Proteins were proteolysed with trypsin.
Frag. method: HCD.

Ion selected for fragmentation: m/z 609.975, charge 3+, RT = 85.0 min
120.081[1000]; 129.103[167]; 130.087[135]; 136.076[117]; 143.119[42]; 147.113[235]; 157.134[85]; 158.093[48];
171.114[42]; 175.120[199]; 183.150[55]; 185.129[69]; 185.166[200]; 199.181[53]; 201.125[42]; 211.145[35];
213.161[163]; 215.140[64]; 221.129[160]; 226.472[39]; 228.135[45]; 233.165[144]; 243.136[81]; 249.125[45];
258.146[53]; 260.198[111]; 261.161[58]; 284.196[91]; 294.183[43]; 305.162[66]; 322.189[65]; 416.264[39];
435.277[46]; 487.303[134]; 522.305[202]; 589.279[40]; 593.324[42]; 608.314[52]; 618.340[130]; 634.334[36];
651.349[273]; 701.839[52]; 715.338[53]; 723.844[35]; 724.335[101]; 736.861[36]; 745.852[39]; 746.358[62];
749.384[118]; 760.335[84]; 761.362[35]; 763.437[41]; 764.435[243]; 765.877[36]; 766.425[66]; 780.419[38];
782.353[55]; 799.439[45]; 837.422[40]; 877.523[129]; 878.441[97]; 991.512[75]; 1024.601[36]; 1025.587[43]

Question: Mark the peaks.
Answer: {"120.081": "imm(F)", "136.076": "imm(Y)", "158.093": "y1-NH3", "175.120": "y1", "215.140": "a2", "243.136": "b2", "416.264": "y3", "487.303": "y4", "618.340": "y5", "749.384": "y6", "837.422": "b7", "991.512": "y8"}

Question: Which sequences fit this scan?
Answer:
1. LEGYNLFIEMMAQIR, probability 98%

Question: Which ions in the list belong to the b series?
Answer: b2 and b7.

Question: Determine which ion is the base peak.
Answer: m/z 120.081 is imm(F): the immonium ion of phenylalanine.